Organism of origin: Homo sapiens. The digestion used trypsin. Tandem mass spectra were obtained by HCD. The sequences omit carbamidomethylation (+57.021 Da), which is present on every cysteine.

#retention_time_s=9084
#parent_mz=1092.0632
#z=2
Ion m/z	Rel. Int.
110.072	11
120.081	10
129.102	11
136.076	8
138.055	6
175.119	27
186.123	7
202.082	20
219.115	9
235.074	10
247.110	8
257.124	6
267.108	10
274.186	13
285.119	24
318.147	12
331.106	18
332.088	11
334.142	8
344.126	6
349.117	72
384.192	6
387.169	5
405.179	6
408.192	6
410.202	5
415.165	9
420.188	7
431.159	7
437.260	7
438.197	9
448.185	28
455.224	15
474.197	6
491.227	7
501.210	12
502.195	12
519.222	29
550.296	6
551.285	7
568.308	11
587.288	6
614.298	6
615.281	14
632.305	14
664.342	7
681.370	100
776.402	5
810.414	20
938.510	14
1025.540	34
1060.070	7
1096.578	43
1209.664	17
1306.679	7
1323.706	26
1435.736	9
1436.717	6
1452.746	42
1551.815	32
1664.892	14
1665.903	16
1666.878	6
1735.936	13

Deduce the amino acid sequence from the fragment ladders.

Precursor at m/z 1092.0632 and 2+, hence neutral mass 2182.112 Da.

Take water plus a proton (19.018) as the start and read the y series from the C-terminus:
y1 175.119: +156.101 = R
y2 274.186: +99.067 = V
y? 681.370: +407.184 = an unassigned stretch
y? 810.414: +129.044 = E
y? 938.510: +128.096 = K
y? 1025.540: +87.030 = S
y? 1096.578: +71.038 = A
y? 1209.664: +113.086 = L/I
y? 1323.706: +114.042 = N
y? 1452.746: +129.040 = E
y? 1551.815: +99.069 = V
y? 1664.892: +113.077 = L/I
y? 1735.936: +71.044 = A
MH+ exceeds the last y ion by 447.18, corresponding to an unassigned stretch

We read the b series from the N-terminus, starting from a proton (1.007):
b2 202.082: +201.075 = a gap (could be N + S, in either order)
b3 349.117: +147.035 = M(+15.99)
b4 448.185: +99.068 = V
b5 519.222: +71.037 = A
b6 632.305: +113.083 = L/I

Putting the steps together: (201.075 Da)M[+15.9949]VALVENLASKE(407.184 Da)VR. This is not a full sequence. L = Leu or Ile.

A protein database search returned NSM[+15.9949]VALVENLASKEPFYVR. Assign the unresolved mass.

NS weighs 201.075, for the gap of 201.075.
PFY weighs 407.185, for the gap of 407.184.
Calculated mass 2182.109 Da; observed 2182.112 Da.

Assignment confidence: high
Labelled peaks: 120.081 = Imm-F; 136.076 = Imm-Y; 175.119 = y(1); 202.082 = b(2); 219.115 = int(M[+15.9949]V-CO); 235.074 = int(SM[+15.9949]); 247.110 = int(M[+15.9949]V); 274.186 = y(2); 285.119 = b(3)-CH4SO; 318.147 = int(M[+15.9949]VA); 331.106 = b(3)-H2O; 332.088 = b(3)-NH3; 334.142 = int(SM[+15.9949]V); 349.117 = b(3); 405.179 = int(SM[+15.9949]VA); 408.192 = int(PFY); 420.188 = a(4); 431.159 = b(4)-NH3; 448.185 = b(4); 455.224 = b(5)-CH4SO; 491.227 = a(5); 501.210 = b(5)-H2O; 502.195 = b(5)-NH3; 519.222 = b(5); 568.308 = b(6)-CH4SO; 614.298 = b(6)-H2O; 615.281 = b(6)-NH3; 632.305 = b(6); 664.342 = y(5)-NH3; 681.370 = y(5); 810.414 = y(6); 938.510 = y(7); 1025.540 = y(8); 1096.578 = y(9); 1209.664 = y(10); 1306.679 = y(11)-NH3; 1323.706 = y(11); 1452.746 = y(12); 1551.815 = y(13); 1664.892 = y(14); 1665.903 = y(14) isotope; 1735.936 = y(15)